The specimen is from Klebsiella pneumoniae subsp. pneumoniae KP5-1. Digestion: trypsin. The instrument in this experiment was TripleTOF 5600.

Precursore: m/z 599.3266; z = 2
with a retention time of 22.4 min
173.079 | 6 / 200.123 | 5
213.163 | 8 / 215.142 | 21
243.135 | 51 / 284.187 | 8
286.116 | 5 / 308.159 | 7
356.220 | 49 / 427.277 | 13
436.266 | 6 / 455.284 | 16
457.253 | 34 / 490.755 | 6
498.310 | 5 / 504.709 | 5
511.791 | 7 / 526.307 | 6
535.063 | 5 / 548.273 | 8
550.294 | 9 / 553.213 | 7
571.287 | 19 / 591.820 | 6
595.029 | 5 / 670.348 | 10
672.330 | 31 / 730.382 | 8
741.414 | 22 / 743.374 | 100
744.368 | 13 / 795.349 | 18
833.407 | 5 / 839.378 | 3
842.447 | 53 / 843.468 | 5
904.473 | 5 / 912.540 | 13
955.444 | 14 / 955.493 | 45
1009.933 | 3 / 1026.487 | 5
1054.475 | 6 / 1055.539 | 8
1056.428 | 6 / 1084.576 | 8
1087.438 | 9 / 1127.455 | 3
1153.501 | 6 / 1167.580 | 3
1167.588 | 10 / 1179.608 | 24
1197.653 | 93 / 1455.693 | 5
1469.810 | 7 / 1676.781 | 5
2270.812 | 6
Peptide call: LELVATNPANR
Reliability: 0.99
Also possible: none
Modified residues: none | Precursor error: -10.6 ppm | Explained intensity: 60%
Marked peaks:
173.079 | 6 [?] / 200.123 | 5 [?]
213.163 | 8 [internal-LV] / 215.142 | 21 [a2]
243.135 | 51 [b2] / 284.187 | 8 [?]
286.116 | 5 [?] / 308.159 | 7 [?]
356.220 | 49 [b3] / 427.277 | 13 [?]
436.266 | 6 [?] / 455.284 | 16 [b4]
457.253 | 34 [y4] / 490.755 | 6 [?]
498.310 | 5 [?] / 504.709 | 5 [?]
511.791 | 7 [?] / 526.307 | 6 [b5]
535.063 | 5 [?] / 548.273 | 8 [?]
550.294 | 9 [?] / 553.213 | 7 [?]
571.287 | 19 [y5] / 591.820 | 6 [?]
595.029 | 5 [?] / 670.348 | 10 [?]
672.330 | 31 [y6] / 730.382 | 8 [?]
741.414 | 22 [b7] / 743.374 | 100 [y7]
744.368 | 13 [y7 13C] / 795.349 | 18 [?]
833.407 | 5 [?] / 839.378 | 3 [?]
842.447 | 53 [y8] / 843.468 | 5 [?]
904.473 | 5 [?] / 912.540 | 13 [?]
955.444 | 14 [?] / 955.493 | 45 [?]
1009.933 | 3 [?] / 1026.487 | 5 [?]
1054.475 | 6 [?] / 1055.539 | 8 [?]
1056.428 | 6 [?] / 1084.576 | 8 [y10]
1087.438 | 9 [?] / 1127.455 | 3 [?]
1153.501 | 6 [?] / 1167.580 | 3 [?]
1167.588 | 10 [?] / 1179.608 | 24 [?]
1197.653 | 93 [precursor] / 1455.693 | 5 [?]
1469.810 | 7 [?] / 1676.781 | 5 [?]
2270.812 | 6 [?]